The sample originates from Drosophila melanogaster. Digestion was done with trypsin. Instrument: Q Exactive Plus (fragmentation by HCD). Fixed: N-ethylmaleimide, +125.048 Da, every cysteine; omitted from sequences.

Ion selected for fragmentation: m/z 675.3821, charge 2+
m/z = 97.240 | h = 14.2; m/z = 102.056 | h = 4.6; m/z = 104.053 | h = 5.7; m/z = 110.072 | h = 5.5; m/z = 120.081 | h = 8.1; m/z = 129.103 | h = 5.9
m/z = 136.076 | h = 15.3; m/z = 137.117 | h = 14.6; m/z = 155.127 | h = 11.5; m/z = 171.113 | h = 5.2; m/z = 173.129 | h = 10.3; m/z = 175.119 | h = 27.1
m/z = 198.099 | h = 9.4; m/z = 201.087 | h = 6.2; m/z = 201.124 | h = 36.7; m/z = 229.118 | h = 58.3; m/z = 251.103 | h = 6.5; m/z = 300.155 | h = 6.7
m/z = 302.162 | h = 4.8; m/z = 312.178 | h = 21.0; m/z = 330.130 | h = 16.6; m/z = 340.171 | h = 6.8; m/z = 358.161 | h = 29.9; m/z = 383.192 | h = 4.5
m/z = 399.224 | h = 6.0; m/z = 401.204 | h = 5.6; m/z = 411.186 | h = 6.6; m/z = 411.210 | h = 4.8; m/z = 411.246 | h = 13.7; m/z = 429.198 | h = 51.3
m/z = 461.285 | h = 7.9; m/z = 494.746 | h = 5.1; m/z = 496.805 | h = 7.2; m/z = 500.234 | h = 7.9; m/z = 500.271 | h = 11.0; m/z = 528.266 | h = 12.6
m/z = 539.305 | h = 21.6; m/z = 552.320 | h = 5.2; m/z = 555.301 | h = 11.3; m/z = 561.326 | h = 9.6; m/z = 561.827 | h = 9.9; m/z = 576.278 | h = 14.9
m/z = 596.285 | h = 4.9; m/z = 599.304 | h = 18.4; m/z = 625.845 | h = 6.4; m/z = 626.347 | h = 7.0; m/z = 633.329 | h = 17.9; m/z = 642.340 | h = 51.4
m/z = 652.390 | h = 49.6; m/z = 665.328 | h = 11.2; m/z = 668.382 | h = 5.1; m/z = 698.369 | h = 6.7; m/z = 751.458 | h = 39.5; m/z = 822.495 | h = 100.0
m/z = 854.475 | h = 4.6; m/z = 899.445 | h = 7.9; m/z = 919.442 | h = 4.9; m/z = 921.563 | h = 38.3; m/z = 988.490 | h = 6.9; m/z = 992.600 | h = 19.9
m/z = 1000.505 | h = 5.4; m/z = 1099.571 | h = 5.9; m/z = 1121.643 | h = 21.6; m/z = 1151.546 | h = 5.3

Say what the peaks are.
175.12 (y1) | 312.18 (y2) | 411.25 (y3) | 539.31 (y4) | 652.39 (y5) | 751.46 (y6) | 822.50 (y7) | 921.56 (y8) | 461.29 (y8++) | 992.60 (y9) | 496.81 (y9++) | 1121.64 (y10) | 561.33 (y10++) | 625.85 (y11++) | 229.12 (b2) | 358.16 (b3) | 429.20 (b4) | 528.27 (b5) | 599.30 (b6) | 698.37 (b7) | 552.32 (y10-H2O++) | 411.19 (b4-H2O) | 201.12 (a2) | 401.20 (a4) | 500.27 (a5) | 171.11 (internal AV) | 201.09 (internal EA) | 300.16 (internal EAV) | 330.13 (internal EEA) | 102.06 (imm E) | 110.07 (imm H) | 561.83 (y10++ isotope) | 626.35 (y11++ isotope)

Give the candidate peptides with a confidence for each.
VEEAVAVLQVHR (firm, 99%)

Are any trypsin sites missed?
Count: 0.

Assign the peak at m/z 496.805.
m/z: 496.805 | Ion: y9++ | Description: the last 9 residues (AVAVLQVHR), charge 2+